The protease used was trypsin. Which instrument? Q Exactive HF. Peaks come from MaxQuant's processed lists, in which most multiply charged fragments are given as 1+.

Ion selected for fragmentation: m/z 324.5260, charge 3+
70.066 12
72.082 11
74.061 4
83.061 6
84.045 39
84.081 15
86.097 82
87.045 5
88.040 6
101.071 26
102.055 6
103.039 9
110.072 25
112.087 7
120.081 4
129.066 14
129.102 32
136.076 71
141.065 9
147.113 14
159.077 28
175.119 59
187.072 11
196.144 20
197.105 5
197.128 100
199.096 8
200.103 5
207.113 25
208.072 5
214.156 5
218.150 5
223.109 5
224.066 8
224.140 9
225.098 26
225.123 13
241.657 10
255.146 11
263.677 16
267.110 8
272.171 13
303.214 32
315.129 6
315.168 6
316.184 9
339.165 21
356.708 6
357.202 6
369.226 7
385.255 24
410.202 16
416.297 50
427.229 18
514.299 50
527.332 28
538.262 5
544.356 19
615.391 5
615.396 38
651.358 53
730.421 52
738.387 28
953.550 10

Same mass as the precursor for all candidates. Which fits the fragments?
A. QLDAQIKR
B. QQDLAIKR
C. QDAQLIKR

It is A, QLDAQIKR. Per candidate, the matched b and y ions number 6 for A, 3 for B and 4 for C.

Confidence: firm
Fragment assignments: imm(Q-NH3) = 84.045 | imm(K-NH3) = 84.081 | imm(L/I) = 86.097 | imm(D) = 88.040 | a1 = 101.071 | imm(R-NH3) = 112.087 | int(DA-CO) = 159.077 | y1 = 175.119 | int(DA) = 187.072 | int(AQ) = 200.103 | a2 = 214.156 | b2-H2O = 224.140 | b2-NH3 = 225.123 | y2 = 303.214 | int(DAQ) = 315.129 | b3-H2O = 339.165 | y6-H2O++ = 356.708 | y6-NH3++ = 357.202 | b4-H2O = 410.202 | y3 = 416.297 | y4-NH3 = 527.332 | b5-H2O = 538.262 | y4 = 544.356 | y5 = 615.396 | y6 = 730.421